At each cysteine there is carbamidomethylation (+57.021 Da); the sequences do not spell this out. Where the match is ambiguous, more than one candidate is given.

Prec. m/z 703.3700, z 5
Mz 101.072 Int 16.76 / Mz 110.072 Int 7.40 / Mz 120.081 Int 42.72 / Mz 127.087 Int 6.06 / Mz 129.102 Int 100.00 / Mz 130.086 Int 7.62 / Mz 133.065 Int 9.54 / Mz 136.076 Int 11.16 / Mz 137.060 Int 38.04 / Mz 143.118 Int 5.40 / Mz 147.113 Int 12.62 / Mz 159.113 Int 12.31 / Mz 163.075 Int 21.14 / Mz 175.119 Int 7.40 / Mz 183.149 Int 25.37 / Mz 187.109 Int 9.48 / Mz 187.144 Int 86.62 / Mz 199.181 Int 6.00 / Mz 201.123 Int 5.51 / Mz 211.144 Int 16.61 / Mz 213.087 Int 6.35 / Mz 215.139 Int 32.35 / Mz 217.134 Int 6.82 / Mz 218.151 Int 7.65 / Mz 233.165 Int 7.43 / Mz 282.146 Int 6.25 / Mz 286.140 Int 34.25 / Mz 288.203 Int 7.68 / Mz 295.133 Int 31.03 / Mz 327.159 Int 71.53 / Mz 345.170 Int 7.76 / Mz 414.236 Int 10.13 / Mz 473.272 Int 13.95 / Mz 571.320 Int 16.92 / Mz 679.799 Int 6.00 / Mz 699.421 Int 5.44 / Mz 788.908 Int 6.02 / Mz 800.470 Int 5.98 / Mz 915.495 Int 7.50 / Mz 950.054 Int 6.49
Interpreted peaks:
| m/z | ion |
|---|---|
| 147.113 | y1 +K |
| 218.151 | y2 +A |
| 473.272 | y5 +GPT |
| 679.799 | y12++ |
| 215.139 | b2 +TL |
| 129.102 | y1-H2O |
| 130.086 | y1-NH3 |
| 201.123 | y2-NH3 |
| 286.140 | y6-NH3++ |
| 187.144 | a2 |
| 101.072 | immonium Q |
| 110.072 | immonium H |
| 120.081 | immonium F |
Call: TLFPLIEAKKKDQVTAQEIFQDNHEDGPTAK via the M+1 peak [0.60]
Neutral mass: 3511.814 Da (M+1 peak)

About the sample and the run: The analysed material came from Homo sapiens. Recorded for this sample: material: peripheral blood mononuclear cells; treatment: untreated control; extract: cytoplasmic proteins; method: LC-MS/MS, Q Exactive. Protein cleavage by trypsin. Which fragmentation method? HCD.